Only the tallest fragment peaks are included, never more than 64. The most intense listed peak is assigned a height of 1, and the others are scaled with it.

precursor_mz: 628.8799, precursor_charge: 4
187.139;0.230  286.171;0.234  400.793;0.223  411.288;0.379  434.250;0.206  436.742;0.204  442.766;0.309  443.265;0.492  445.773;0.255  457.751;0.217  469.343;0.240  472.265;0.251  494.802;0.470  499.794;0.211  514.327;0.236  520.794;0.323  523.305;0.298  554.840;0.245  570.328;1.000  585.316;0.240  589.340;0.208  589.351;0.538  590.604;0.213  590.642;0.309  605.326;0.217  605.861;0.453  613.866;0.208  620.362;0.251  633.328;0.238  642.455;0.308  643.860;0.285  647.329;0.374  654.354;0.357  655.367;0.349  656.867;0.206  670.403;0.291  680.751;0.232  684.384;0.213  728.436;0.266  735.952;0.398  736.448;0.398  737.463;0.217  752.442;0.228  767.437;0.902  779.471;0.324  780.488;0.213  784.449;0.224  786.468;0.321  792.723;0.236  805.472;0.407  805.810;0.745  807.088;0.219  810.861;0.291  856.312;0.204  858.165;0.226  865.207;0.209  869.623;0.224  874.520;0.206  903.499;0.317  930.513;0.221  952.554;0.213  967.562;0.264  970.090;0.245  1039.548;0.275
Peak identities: 434.250 (b9-NH3++); 442.766 (b9++); 443.265 (b5); 570.328 (b12++); 642.455 (y6); 735.952 (y13++); 736.448 (y13++ M+1); 779.471 (y14++); 869.623 (y8)
Likeliest peptide: VGSAKAKELASPVFEEVKKLVGIL [0.90]
Mods: none | Calculated mass: 2511.4676 Da | Precursor error: +9.1 ppm | Bonds covered: 7 of 23 | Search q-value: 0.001 | Protein match: Tryptophan--tRNA ligase, mitochondrial (Wars2, Q9CYK1) | Position in protein: 337-360 | Species: Mus musculus | Precursor neutral mass: 2511.490 Da

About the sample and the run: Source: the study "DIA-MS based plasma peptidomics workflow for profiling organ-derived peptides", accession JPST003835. Species of origin: Mus musculus. The sample: material: cerebellum; extract: endogenous peptide extract. There was no protease digestion in this experiment. Instrument for these spectra: timsTOF HT.